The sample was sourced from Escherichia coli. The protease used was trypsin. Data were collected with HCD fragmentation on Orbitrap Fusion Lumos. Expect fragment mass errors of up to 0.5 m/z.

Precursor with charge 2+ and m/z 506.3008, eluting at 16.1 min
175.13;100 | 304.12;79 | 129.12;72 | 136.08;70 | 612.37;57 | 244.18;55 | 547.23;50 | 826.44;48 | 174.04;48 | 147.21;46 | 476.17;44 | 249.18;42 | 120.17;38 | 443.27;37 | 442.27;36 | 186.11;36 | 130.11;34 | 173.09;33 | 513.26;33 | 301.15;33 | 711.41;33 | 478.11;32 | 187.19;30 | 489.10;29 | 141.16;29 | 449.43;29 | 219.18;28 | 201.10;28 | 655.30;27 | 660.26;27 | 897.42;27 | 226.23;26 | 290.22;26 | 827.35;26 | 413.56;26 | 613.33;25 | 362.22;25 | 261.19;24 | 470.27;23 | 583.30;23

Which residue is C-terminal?
That is lysine (K).

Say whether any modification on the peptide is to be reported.
Modifications to report: none.

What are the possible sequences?
GGADVVRLPK
Conf.: 99%

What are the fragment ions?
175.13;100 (?) | 304.12;79 (?) | 129.12;72 (y1-H2O) | 136.08;70 (?) | 612.37;57 (y5) | 244.18;55 (y2) | 547.23;50 (?) | 826.44;48 (y7) | 174.04;48 (?) | 147.21;46 (y1) | 476.17;44 (?) | 249.18;42 (?) | 120.17;38 (?) | 443.27;37 (?) | 442.27;36 (?) | 186.11;36 (b3) | 130.11;34 (?) | 173.09;33 (?) | 513.26;33 (y4) | 301.15;33 (b4) | 711.41;33 (y6) | 478.11;32 (y9++) | 187.19;30 (?) | 489.10;29 (?) | 141.16;29 (?) | 449.43;29 (y8++) | 219.18;28 (?) | 201.10;28 (?) | 655.30;27 (b7) | 660.26;27 (?) | 897.42;27 (y8) | 226.23;26 (y2-H2O) | 290.22;26 (?) | 827.35;26 (y7 M+1) | 413.56;26 (?) | 613.33;25 (y5 M+1) | 362.22;25 (?) | 261.19;24 (?) | 470.27;23 (?) | 583.30;23 (?)